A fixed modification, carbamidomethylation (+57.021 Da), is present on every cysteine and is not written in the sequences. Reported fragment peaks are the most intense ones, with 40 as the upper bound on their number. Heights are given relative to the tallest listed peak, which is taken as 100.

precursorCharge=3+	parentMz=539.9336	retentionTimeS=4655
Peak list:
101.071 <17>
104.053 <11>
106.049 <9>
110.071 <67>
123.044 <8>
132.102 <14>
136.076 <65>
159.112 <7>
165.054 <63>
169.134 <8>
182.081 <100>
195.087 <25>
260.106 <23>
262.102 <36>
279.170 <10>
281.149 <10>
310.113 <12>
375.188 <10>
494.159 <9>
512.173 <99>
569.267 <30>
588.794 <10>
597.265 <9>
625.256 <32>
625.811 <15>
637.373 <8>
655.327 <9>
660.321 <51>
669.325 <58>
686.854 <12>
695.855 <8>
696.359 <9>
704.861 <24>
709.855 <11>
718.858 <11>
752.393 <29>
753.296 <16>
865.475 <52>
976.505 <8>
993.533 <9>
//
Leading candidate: HGDSDLQLDRISVY (confidence 99%)
Chemical formula: C69H108N20O25
Explained intensity: 71%
Cleavages seen: 10 of 13
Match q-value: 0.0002
Protein match: Tubulin beta chain (TUBB, P07437)
Precursor neutral mass: 1616.779 Da
Annotated peaks:
101.07	immonium Q
110.07	immonium H
136.08	immonium Y
182.08	y1
195.09	b2
281.15	y2
310.11	b3
494.16	b5-H2O
512.17	b5
569.27	b10(2+)
597.27	a6
625.26	b6
625.81	b11(2+)
660.32	b12-H2O(2+)
669.33	b12(2+)
709.86	b13-H2O(2+)
718.86	b13(2+)
752.39	y6
865.48	y7
976.51	y8-NH3
993.53	y8

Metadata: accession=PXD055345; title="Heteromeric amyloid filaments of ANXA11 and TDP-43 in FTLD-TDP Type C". The sample analysed here came from Homo sapiens. Recorded for this sample: material: prefrontal cortex, sarkosyl-insoluble filament extract; clinical group: FTLD-TDP type C; extract: sarkosyl-insoluble, chymotrypsin digest; fraction: 2. Digestion of the proteins employed chymotrypsin. Data were collected with HCD fragmentation on Q Exactive Plus.